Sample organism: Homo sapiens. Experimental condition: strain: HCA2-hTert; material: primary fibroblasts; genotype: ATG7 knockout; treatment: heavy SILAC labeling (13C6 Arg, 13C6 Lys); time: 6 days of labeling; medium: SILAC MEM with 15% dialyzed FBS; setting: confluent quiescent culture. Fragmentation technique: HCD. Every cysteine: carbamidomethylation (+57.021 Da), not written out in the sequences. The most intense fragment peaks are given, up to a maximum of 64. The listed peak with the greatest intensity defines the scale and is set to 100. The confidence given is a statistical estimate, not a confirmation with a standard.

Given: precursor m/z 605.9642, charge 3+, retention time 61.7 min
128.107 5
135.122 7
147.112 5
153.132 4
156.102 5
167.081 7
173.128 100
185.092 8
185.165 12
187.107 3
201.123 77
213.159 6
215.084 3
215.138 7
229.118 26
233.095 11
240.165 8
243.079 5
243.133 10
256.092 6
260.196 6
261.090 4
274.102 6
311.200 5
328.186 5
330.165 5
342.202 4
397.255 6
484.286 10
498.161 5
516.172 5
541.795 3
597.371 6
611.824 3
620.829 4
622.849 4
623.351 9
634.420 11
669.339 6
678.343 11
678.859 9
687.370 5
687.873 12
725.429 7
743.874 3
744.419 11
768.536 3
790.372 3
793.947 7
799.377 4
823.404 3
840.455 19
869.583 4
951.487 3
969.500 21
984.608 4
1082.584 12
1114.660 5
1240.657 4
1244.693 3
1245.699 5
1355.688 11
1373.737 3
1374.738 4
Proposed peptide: SIEMN[+0.9840]GTLEDQLSHLK (prob. 99%)
Formula: C76H126N20O29S
Mass error: -0.7 ppm
Species: Homo sapiens
Observed mass: 1814.871 Da
Peak labels: y1+ at 147.112, a2+ at 173.128, b2+ at 201.123, TL internal at 215.138, EM-CO internal at 233.095, EM-H2O internal at 243.079, IE internal at 243.133, N[+0.9840]GT-H2O internal at 256.092, y2+ at 260.196, EM internal at 261.090, N[+0.9840]GT internal at 274.102, b3+ at 330.165, y3+ at 397.255, y4+ at 484.286, y9++ at 541.795, y5+ at 597.371, y11-H2O++ at 611.824, y11++ at 620.829, y12-H2O++ at 669.339, y12++ at 678.343, y6+ at 725.429, y14-H2O++ at 799.377, y7+ at 840.455, y8-H2O+ at 951.487, y8+ at 969.500, y9+ at 1082.584, y11+ at 1240.657, y12+ at 1355.688